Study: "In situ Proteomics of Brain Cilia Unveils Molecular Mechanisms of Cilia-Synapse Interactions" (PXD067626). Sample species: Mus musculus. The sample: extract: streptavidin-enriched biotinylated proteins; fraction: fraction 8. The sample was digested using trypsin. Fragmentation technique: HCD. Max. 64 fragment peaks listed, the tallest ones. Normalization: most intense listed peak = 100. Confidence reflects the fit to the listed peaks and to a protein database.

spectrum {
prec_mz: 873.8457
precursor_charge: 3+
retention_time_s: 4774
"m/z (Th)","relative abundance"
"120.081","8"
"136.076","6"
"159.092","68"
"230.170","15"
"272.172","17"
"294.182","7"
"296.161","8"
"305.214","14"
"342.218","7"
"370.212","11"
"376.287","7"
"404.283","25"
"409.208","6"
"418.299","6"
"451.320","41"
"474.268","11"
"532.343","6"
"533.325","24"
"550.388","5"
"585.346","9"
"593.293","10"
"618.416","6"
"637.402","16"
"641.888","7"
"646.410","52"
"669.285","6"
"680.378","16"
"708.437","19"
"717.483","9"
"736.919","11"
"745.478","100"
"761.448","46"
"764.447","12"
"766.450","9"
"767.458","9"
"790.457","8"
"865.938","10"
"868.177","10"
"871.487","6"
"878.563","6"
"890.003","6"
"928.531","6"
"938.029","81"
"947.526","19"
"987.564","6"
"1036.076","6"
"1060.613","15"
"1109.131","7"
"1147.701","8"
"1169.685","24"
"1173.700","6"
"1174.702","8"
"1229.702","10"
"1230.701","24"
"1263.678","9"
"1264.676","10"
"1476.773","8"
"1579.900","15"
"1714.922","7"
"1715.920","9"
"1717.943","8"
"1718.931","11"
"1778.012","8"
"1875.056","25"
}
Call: no peptide assigned
Precursor neutral mass: 2618.515 Da